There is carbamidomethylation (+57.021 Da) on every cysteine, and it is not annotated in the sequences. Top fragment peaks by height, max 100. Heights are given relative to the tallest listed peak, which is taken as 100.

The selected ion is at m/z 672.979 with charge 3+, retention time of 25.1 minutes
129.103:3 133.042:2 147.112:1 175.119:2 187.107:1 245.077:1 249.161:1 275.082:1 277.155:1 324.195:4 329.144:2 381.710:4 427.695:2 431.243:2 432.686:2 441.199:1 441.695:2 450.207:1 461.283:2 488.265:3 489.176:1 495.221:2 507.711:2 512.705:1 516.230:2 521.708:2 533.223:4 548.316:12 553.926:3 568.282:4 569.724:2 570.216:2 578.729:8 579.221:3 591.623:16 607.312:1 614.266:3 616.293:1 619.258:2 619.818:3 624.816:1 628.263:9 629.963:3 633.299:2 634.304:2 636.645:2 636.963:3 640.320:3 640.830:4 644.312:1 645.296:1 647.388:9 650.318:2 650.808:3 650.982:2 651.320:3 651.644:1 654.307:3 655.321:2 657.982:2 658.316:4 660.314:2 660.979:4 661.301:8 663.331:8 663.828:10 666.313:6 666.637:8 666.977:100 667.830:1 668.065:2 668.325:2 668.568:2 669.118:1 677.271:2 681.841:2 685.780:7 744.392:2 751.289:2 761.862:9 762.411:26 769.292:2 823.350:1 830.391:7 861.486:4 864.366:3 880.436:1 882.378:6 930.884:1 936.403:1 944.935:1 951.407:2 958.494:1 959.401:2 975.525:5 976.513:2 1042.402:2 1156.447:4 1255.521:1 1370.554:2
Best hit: EDLHCNLCNVDVSARSK
Assignment confidence: 99%
Competing matches: none found
Formula: C80H133N27O30S2 | Theoretical neutral mass: 2015.9153 Da | Matched intensity: 69%
Ion assignments: 129.103 = y1-H2O, 133.042 = imm C(cam), 147.112 = y1, 187.107 = int VS, 245.077 = b2, 275.082 = int CN, 324.195 = y6++, 329.144 = int NVD, 381.710 = y7++, 431.243 = y8++, 432.686 = b7-H2O++, 441.695 = b7++, 461.283 = y4, 488.265 = y9++, 489.176 = int CNVD, 495.221 = b4, 512.705 = b8-H2O++, 521.708 = b8++, 548.316 = y5, 553.926 = y14+++, 568.282 = y10++, 569.724 = b9-H2O++, 570.216 = b9-NH3++, 578.729 = b9++, 591.623 = y15+++, 619.258 = b10-H2O++, 624.816 = y11++, 628.263 = b10++, 629.963 = y16+++, 647.388 = y6, 666.977 = p-H2O+++, 677.271 = b11-NH3++, 681.841 = y12++, 685.780 = b11++, 744.392 = y7-H2O, 751.289 = b6-H2O, 761.862 = y13++, 762.411 = y7, 769.292 = b6, 830.391 = y14++, 861.486 = y8, 864.366 = b7-H2O, 882.378 = b7, 958.494 = y9-NH3, 975.525 = y9, 1042.402 = b8, 1156.447 = b9, 1255.521 = b10, 1370.554 = b11

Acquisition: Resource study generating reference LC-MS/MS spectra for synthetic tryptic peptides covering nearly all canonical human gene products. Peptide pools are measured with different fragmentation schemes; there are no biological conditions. Sample conditions: run type: standard. Fragmentation used: HCD. Sample: chemically synthesised peptides.